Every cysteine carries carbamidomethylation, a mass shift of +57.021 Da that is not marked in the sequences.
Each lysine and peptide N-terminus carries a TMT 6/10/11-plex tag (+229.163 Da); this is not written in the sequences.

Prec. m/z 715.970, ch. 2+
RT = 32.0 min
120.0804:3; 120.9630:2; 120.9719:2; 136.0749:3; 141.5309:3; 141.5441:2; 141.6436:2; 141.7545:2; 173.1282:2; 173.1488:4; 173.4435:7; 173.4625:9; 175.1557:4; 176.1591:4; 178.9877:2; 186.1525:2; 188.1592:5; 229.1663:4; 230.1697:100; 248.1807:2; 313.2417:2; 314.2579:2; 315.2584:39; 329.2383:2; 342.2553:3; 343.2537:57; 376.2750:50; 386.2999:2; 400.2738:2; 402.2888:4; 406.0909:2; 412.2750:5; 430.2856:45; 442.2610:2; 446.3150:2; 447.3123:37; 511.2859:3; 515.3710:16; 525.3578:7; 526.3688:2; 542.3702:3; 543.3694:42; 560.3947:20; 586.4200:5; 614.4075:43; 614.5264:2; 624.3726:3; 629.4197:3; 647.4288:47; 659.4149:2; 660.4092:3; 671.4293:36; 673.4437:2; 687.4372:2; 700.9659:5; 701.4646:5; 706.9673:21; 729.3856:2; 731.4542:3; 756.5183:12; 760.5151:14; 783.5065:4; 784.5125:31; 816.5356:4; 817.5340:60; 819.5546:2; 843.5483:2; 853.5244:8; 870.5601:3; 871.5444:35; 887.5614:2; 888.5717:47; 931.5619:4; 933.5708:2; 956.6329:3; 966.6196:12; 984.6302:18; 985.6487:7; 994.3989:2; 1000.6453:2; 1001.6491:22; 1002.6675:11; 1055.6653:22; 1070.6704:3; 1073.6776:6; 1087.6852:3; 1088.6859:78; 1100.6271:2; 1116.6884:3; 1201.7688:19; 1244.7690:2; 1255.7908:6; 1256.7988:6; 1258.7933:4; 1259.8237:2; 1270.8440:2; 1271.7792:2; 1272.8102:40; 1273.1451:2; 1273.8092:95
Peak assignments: 376.2750 y1; 447.3123 y2; 560.3947 y3; 647.4288 y4; 760.5151 y5; 817.5340 y6; 888.5717 y7; 1001.6491 y8; 1088.6859 y9; 343.2537 b1; 430.2856 b2; 543.3694 b3; 614.4075 b4; 671.4293 b5; 784.5125 b6; 871.5444 b7; 984.6302 b8; 1055.6653 b9; 629.4197 y4-18; 870.5601 y7-18; 1070.6704 y9-18; 412.2750 b2-18; 525.3578 b3-18; 966.6196 b8-18; 315.2584 a1; 402.2888 a2; 515.3710 a3; 756.5183 a6; 843.5483 a7; 956.6329 a8; 706.9673 p-18^2+; 230.1697 intact tag
Likeliest peptide: ISLAGLSLAK
Estimated probability: 0.99
Next best: none
Modifications: only the fixed ones
Calculated mass: 1429.9274 Da
Cleavages seen: 9 of 9
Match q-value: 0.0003
Residues whose order the peaks leave open: none

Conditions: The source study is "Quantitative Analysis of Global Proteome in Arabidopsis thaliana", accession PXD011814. The specimen is from Arabidopsis thaliana. Conditions of this sample: material: seedling. Digestion enzyme: trypsin. Instrument used: Q Exactive. Fragmentation used: HCD.